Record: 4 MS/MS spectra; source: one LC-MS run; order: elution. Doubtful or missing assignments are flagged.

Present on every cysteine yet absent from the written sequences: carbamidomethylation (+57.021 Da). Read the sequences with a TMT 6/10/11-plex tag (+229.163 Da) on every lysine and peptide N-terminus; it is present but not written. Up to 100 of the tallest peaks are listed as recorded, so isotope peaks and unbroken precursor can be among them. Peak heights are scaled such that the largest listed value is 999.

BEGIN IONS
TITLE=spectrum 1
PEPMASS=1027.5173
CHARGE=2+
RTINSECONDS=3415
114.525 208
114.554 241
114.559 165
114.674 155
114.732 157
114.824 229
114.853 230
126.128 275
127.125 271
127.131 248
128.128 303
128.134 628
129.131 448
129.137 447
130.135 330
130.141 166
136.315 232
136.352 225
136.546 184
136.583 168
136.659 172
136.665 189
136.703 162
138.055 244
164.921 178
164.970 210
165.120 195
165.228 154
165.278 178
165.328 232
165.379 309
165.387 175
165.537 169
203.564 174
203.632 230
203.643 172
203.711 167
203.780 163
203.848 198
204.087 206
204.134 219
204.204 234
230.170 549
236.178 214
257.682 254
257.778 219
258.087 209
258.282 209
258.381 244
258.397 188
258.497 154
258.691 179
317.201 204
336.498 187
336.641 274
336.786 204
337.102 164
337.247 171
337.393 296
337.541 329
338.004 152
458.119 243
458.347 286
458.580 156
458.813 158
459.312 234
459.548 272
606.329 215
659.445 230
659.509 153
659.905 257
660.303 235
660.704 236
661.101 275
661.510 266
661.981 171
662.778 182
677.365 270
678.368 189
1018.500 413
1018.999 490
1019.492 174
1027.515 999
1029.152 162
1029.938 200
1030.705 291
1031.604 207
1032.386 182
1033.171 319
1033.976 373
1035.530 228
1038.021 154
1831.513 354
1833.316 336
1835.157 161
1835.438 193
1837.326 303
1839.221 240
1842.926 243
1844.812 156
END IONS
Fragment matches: nothing assigned
Interpretation: unknown
Precursor neutral mass: 2053.020 Da

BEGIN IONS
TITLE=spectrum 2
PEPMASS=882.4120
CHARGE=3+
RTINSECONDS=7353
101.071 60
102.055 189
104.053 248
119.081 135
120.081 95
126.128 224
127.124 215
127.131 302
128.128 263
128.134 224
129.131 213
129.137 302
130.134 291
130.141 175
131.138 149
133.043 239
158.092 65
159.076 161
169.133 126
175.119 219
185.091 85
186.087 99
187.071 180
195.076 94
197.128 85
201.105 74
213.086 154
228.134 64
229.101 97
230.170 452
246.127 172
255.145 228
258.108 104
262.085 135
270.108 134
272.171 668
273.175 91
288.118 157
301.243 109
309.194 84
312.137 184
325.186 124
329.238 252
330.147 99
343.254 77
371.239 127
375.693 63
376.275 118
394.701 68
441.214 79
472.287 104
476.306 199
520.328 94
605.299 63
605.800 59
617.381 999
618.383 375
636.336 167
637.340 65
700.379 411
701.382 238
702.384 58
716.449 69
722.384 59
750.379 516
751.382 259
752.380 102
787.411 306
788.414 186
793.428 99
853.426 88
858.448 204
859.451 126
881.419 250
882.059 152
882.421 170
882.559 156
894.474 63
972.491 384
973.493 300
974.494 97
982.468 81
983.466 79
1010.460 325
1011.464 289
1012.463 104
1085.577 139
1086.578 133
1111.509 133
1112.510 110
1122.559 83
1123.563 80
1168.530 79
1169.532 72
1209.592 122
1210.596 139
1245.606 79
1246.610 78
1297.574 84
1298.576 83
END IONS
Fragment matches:
y1	175.119
y2	272.171
y3	371.239
y4	472.287
y6	700.379
y7	787.411
y8	858.448
y9	972.491
y10	1085.577
y11	1245.606
b1	329.238
b2	476.306
b3	636.336
b4	750.379
b6	1010.460
b7	1111.509
b8	1168.530
b9	1297.574
y1-NH3	158.092
y2-NH3	255.145
y4-NH3++	228.134
a1	301.243
a4	722.384
a6	982.468
internal-TG	159.076
internal-VP-CO	169.133
internal-SP	185.091
internal-NA	186.087
internal-GE	187.071
internal-VP	197.128
internal-PM-CO	201.105
internal-PM	229.101
internal-TC	262.085
internal-ETG-H2O	270.108
internal-ETG	288.118
internal-PMT-H2O	312.137
internal-PMT	330.147
immonium E	102.055
immonium M	104.053
immonium F	120.081
immonium C(cam)	133.043
intact tag	230.170
tag reporter	126.128
tag reporter	127.124
tag reporter	127.131
tag reporter	128.128
tag reporter	128.134
tag reporter	129.131
tag reporter	129.137
tag reporter	130.134
tag reporter	130.141
tag reporter	131.138
y2 isotope	273.175
b3 isotope	637.340
y6 isotope	701.382
y6 2nd isotope	702.384
b4 isotope	751.382
b4 2nd isotope	752.380
y7 isotope	788.414
y8 isotope	859.451
y9 isotope	973.493
y9 2nd isotope	974.494
a6 isotope	983.466
b6 isotope	1011.464
b6 2nd isotope	1012.463
y10 isotope	1086.578
b7 isotope	1112.510
b8 isotope	1169.532
y11 isotope	1246.610
b9 isotope	1298.576
Interpretation: VFCNMETGETCINASPMTVPR with an M+2 precursor 99%
Formula: C107[13C]4H180N29[15N]O36S4 | Calculated mass: 2642.2164 Da | Explained intensity: 74% | Precursor neutral mass: 2644.214 Da (M+2 peak) | Residues the ladder does not order: M5-E6, P16-M17

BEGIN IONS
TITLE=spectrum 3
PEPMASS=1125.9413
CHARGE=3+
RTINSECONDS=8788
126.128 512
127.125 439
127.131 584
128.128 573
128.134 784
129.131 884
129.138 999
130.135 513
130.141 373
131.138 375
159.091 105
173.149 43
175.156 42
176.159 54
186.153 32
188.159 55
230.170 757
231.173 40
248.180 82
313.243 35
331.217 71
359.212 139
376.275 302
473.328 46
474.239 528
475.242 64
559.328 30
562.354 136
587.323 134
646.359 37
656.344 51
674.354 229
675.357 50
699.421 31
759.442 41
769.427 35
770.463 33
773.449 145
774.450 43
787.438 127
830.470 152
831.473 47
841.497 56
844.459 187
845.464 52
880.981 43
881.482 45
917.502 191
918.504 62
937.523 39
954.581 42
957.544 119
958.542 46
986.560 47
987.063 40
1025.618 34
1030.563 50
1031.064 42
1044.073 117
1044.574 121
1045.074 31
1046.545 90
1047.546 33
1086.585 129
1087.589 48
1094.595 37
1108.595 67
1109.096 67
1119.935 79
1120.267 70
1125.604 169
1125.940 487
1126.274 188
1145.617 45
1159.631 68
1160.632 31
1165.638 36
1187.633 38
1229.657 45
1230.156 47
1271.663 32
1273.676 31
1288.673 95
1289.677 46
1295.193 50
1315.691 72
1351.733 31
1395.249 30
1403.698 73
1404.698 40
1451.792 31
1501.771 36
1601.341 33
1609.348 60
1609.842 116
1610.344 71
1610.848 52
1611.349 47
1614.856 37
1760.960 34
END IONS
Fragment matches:
y1	376.275
y2	562.354
y4	773.449
y5	830.470
y6	917.502
y7	1046.545
y8	1159.631
y9	1288.673
y10	1403.698
y11	1760.960
y11++	880.981
y12++	937.523
y13++	1030.563
y14++	1094.595
b1	359.212
b2	474.239
b3	587.323
b4	674.354
b5	787.438
b6	844.459
b7	957.544
b8	1086.585
b9	1187.633
b10	1315.691
b11	1501.771
b12	1614.856
b13++	986.560
b14++	1044.073
b15++	1108.595
b17++	1229.657
b4-H2O	656.344
b5-H2O	769.427
a1	331.217
a3	559.328
a4	646.359
a5	759.442
precursor-NH3+++	1119.935
precursor+++	1125.604
immonium W	159.091
intact tag	230.170
tag reporter	126.128
tag reporter	127.125
tag reporter	127.131
tag reporter	128.128
tag reporter	128.134
tag reporter	129.131
tag reporter	129.138
tag reporter	130.135
tag reporter	130.141
tag reporter	131.138
intact tag isotope	231.173
b2 isotope	475.242
b4 isotope	675.357
y4 isotope	774.450
y5 isotope	831.473
b6 isotope	845.464
y11++ isotope	881.482
y6 isotope	918.504
b7 isotope	958.542
b13++ isotope	987.063
y13++ isotope	1031.064
b14++ isotope	1044.574
b14++ 2nd isotope	1045.074
y7 isotope	1047.546
b8 isotope	1087.589
b15++ isotope	1109.096
precursor-NH3+++ isotope	1120.267
precursor+++ isotope	1125.940
precursor+++ 2nd isotope	1126.274
y8 isotope	1160.632
b17++ isotope	1230.156
y9 isotope	1289.677
y10 isotope	1404.698
Interpretation: EDLSLGLETQWLKDELESGPNWK with an M+1 precursor 50%; or EDISLGLETQWLKDELESGPNWK with an M+1 precursor 50%
These differ only by I and L, which have the same mass.
Precursor neutral mass: 3374.802 Da (M+1 peak)

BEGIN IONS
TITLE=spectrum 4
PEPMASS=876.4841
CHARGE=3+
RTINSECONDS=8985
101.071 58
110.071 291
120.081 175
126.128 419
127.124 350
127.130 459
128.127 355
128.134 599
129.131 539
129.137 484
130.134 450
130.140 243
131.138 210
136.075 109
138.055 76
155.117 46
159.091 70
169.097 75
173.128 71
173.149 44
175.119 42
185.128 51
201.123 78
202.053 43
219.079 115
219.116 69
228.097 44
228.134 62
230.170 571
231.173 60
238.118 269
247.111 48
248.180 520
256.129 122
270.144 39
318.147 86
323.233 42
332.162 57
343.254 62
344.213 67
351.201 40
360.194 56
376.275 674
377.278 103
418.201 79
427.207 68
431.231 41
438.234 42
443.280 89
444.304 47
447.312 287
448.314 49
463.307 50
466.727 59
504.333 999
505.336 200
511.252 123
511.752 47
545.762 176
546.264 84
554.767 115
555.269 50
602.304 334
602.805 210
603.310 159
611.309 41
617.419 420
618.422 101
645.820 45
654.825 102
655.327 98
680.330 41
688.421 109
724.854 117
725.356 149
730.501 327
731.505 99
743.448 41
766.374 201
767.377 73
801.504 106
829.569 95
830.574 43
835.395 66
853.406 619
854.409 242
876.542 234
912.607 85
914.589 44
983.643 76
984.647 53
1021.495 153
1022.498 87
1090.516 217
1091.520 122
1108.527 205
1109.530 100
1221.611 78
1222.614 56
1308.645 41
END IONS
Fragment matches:
y1	376.275
y2	447.312
y3	504.333
y4	617.419
y5	730.501
y6	829.569
b1	344.213
b2	443.280
b4	766.374
b5	853.406
b7	1021.495
b8	1108.527
b9	1221.611
b10	1308.645
y7-CH4SO	912.607
y8-CH4SO	983.643
b5-H2O	835.395
b8-H2O	1090.516
internal-PA	169.097
internal-SI-CO	173.128
internal-AL	185.128
internal-SI	201.123
internal-AM[Oxidation]	219.079
internal-M[Oxidation]V-CO	219.116
internal-SPA-H2O	238.118
internal-M[Oxidation]V	247.111
internal-SPA	256.129
internal-AM[Oxidation]V	318.147
internal-LAM[Oxidation]	332.162
internal-M[Oxidation]VL	360.194
internal-LAM[Oxidation]V	431.231
immonium Y	136.075
intact tag	230.170
tag reporter	126.128
tag reporter	127.124
tag reporter	127.130
tag reporter	128.127
tag reporter	128.134
tag reporter	129.131
tag reporter	129.137
tag reporter	130.134
tag reporter	130.140
tag reporter	131.138
intact tag isotope	231.173
y1 isotope	377.278
y2 isotope	448.314
y3 isotope	505.336
y4 isotope	618.422
y5 isotope	731.505
b4 isotope	767.377
y6 isotope	830.574
b5 isotope	854.409
y8-CH4SO isotope	984.647
b7 isotope	1022.498
b8-H2O isotope	1091.520
b8 isotope	1109.530
b9 isotope	1222.614
Interpretation: NVCYSPASISSALAM[Oxidation]VLLGAK with an M+1 precursor 99%
Formula: C110[13C]8H198N26[15N]2O34S2 | Calculated mass: 2625.4276 Da | Explained intensity: 73% | Precursor neutral mass: 2626.430 Da (M+1 peak) | Residues the ladder does not order: C3-Y4, P6-A7, S11-M15

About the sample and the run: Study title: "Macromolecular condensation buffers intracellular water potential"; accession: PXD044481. Source organism: Mus musculus. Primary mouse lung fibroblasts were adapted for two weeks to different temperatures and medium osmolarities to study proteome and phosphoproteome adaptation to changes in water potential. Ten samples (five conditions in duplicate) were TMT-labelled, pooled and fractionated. Experimental condition: material: primary lung fibroblasts; tmt channels: control, hypoosmotic, hyperosmotic, low temperature, high temperature (duplicates) mixed in one run. For digestion, trypsin was used. The measurements used Q Exactive as the mass spectrometer and HCD for fragmentation.